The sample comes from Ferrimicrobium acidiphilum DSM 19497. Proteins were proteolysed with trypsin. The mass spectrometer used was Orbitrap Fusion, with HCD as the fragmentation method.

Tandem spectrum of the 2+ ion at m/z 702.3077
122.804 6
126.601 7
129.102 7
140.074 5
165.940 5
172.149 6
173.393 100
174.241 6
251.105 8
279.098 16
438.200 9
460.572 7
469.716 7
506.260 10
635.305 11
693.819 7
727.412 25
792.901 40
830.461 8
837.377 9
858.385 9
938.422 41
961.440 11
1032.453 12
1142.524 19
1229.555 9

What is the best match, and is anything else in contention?
SSSGFTW[Oxidation]EETTR
ID confidence: 90%

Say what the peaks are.
938.42 is y7 | 1142.52 is y9 | 635.31 is y5 | 506.26 is y4 | 837.38 is y6 | 1229.56 is y10 | 469.72 is y7++

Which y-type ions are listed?
y4, y5, y6, y7, y9 and y10.